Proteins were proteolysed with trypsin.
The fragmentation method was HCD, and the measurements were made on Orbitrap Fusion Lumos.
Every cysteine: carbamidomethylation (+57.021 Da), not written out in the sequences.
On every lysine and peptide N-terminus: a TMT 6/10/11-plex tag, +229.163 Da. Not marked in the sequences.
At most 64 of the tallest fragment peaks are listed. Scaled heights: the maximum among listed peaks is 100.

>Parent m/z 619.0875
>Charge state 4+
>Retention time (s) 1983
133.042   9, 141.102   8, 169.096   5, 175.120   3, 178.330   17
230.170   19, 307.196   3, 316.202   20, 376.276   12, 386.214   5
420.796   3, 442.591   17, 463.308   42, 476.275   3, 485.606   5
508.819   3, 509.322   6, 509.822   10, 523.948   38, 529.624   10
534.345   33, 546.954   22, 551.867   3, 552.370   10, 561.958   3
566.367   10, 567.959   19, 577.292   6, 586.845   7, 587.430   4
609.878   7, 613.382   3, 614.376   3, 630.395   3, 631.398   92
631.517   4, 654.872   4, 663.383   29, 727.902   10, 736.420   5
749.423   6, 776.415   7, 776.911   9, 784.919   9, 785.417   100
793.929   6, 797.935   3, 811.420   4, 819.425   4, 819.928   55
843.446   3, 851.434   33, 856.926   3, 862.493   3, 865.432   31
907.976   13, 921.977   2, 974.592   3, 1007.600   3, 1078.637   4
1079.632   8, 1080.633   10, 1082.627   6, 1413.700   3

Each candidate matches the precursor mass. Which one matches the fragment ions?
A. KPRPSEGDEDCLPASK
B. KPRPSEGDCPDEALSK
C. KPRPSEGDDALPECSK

Which one? A, KPRPSEGDEDCLPASK. b and y ion matches: 16 for A, 6 for B and 6 for C.

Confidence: confident
Ions assigned: {"b10^2": 785.42, "y4": 631.40, "y2": 463.31, "b10^3": 523.95, "y3": 534.35, "b11^2": 865.43, "b8^2": 663.38, "y4^2": 316.20, "intact tag": 230.17, "b8^3": 442.59, "y1": 376.28, "b9^2": 727.90, "b10-NH3^2": 776.91, "immonium C(cam)": 133.04, "internal-PA-CO": 141.10, "b10-H2O^2": 776.42, "b11^3": 577.29, "b9^3": 485.61, "internal-PA": 169.10, "b1": 587.43, "b8-NH3^2": 654.87, "y4-H2O^2": 307.20, "y4-H2O": 613.38, "b3^2": 420.80, "b11-NH3^2": 856.93, "y4-NH3": 614.38, "b12^2": 921.98}